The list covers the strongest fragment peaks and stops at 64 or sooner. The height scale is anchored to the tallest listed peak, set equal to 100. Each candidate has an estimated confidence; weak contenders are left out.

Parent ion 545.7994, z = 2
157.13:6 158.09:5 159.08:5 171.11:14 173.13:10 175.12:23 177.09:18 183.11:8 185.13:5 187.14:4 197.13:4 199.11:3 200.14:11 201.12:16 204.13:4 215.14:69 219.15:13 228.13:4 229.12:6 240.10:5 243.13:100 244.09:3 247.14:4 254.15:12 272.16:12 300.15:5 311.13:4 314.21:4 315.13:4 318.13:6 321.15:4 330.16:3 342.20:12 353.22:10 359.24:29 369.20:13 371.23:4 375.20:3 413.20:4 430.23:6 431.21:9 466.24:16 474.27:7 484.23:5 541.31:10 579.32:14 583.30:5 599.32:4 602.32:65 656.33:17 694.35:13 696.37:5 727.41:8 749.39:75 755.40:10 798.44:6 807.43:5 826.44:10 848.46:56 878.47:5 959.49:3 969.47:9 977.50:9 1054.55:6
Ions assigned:
y1: 175.12
y3: 359.24
y4: 474.27
y6: 602.32
y7: 749.39
y7^2: 375.20
y8: 848.46
y9: 977.50
b2: 243.13
b3: 342.20
y1-17: 158.09
y9-18: 959.49
b6-18: 599.32
a2: 215.14
a3: 314.21
internal-AL-28: 157.13
internal-AL: 185.13
internal-EV-28: 201.12
internal-VF-28: 219.15
internal-EV: 229.12
internal-GAD: 244.09
internal-VF: 247.14
internal-DAL: 300.15
internal-GADA: 315.13
Call: LEVFGADALR
ID confidence: 99%
Modified residues: none | Elemental formula: C49H79N13O15 | Calculated monoisotopic mass: 1089.5819 Da | Explained intensity: 62% | Bond coverage: 7 of 9 | Species: Ruegeria pomeroyi | Neutral mass: 1089.584 Da

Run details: Organisms in this study: Alteromonas macleodii and Ruegeria pomeroyi DSS-3. The sample: strain: DSS-3; material: cells; medium: acetate. For digestion, trypsin was used. Run on Orbitrap Fusion.